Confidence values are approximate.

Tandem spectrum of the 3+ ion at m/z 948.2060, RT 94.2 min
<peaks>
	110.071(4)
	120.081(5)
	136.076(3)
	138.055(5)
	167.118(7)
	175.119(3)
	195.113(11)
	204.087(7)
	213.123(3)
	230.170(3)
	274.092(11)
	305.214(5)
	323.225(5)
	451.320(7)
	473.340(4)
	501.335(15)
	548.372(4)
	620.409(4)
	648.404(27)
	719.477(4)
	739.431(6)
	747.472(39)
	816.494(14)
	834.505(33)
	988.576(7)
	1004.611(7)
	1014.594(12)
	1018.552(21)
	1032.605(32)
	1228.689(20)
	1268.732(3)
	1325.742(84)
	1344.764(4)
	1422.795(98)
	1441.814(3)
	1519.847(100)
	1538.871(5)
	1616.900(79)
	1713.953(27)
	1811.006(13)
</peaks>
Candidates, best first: {"[TMTpro]-PVFVSPTPPPPPPPLPSALSTSSLR": 0.99}
Mods: a TMTpro tag on the N-terminus | Chemical formula: C127[13C]7H213N29[15N]2O36 | Mass error: -0.1 ppm | Intensity explained: 89% | Cleavages seen: 13 of 24 | Protein's organism: Rattus norvegicus | Precursor neutral mass: 2841.596 Da | Specificity: one end was not made by the enzyme | Order taken from the database: P1-V2, P6-T7, P14-L15, P16-L24
Matched peaks:
  120.081 imm. F
  167.118 internal PP-28
  175.119 y1
  195.113 internal PP
  305.214 intact tag
  473.340 a2
  501.335 b2
  620.409 a3
  648.404 b3
  719.477 a4
  747.472 b4
  816.494 b5-18
  834.505 b5
  1004.611 a7
  1014.594 b7-18
  1018.552 y10
  1032.605 b7
  1228.689 y12
  1325.742 y13
  1422.795 y14
  1519.847 y15
  1616.900 y16
  1713.953 y17
  1811.006 y18

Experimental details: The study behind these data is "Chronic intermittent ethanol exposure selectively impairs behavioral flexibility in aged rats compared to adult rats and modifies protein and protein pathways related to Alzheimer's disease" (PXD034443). The sample was sourced from Rattus norvegicus. Conditions of this sample: material: hippocampus; time: young adult (8 weeks old at start); tmt mix: ethanol gavage and water gavage rats; fraction: 17. The digesting enzyme was trypsin. Data were collected on Q Exactive HF.